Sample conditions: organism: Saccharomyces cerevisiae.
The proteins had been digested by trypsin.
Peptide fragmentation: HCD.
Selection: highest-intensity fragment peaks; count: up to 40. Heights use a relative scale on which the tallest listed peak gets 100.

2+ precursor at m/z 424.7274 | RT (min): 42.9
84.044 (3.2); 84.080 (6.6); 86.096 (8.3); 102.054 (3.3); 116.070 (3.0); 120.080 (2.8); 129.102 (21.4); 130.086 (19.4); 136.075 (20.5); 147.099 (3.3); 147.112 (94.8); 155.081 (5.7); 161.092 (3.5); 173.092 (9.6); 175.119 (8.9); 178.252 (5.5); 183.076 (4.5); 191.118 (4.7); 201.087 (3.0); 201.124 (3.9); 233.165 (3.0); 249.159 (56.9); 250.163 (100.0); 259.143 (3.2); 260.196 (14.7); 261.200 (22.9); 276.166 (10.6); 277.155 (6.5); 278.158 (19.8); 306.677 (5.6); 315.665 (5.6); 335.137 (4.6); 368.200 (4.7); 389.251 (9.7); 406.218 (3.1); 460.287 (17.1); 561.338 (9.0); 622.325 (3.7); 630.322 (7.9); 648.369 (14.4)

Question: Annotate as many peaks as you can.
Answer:
mz,ion
84.044,Imm-E-H2O
86.096,Imm-L/I
102.054,a1
173.092,a2
175.119,y1
183.076,b2-H2O
201.087,b2
259.143,y2-NH3
276.166,y2
389.251,y3
460.287,y4
561.338,y5
648.369,y6

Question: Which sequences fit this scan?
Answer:
- EASTAITR (99%)

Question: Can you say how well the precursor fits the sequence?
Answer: The deviation from the calculated m/z of 424.7272 is +0.4 ppm.

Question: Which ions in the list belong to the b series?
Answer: b2.

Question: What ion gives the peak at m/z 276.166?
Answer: m/z 276.166 = y2; the last 2 residues (TR), charge 1+.